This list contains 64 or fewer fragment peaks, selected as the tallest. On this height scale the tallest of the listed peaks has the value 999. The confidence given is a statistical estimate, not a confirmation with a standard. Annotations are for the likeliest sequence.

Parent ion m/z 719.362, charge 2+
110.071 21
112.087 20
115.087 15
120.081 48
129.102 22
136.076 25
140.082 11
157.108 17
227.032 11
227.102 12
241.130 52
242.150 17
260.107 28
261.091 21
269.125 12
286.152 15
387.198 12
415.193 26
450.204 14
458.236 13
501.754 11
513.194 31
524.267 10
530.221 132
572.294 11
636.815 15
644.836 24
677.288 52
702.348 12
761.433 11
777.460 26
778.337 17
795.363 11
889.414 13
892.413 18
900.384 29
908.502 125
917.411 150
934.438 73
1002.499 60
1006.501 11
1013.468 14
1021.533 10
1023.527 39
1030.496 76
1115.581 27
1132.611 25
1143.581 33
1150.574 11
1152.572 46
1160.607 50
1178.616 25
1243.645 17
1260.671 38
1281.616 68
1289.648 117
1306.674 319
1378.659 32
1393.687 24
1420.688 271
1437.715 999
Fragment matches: 1437.715 -> prec, 917.411 -> b7-NH3, 530.221 -> b4, 908.502 -> y7, 1030.496 -> b8-NH3, 934.438 -> b7, 1281.616 -> y10, 677.288 -> b5, 1160.607 -> b9, 120.081 -> imm(F), 1152.572 -> y9, 1023.527 -> y8, 1143.581 -> b9-NH3, 513.194 -> b4-NH3, 260.107 -> y2-H2O, 415.193 -> b3, 1132.611 -> a9, 644.836 -> b10 2+, 261.091 -> y2-NH3, 112.087 -> imm(R-NH3), 778.337 -> b6, 286.152 -> b2, 387.198 -> a3, 269.125 -> b2-NH3, 761.433 -> y6, 1006.501 -> y8-NH3, 572.294 -> b9-NH3 2+, 524.267 -> b8 2+
Top hit: REEDFTRILQM (confident, 99%)
Mods: none; Bond coverage: 10 of 10; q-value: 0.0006; Source protein: T-complex protein 1 subunit gamma (CCT3, P49368); Taxon: Homo sapiens; Precursor neutral mass: 1436.709 Da; Order taken from the database: none

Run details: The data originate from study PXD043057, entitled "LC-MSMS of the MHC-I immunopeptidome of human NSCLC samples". The specimen is from Homo sapiens. Conditions of this sample: material: lung tumor tissue; clinical group: non-small cell lung carcinoma; extract: MHC class I immunoprecipitation (W6/32), eluted peptides. Protease digestion: not performed. Instrument used: orbitrap.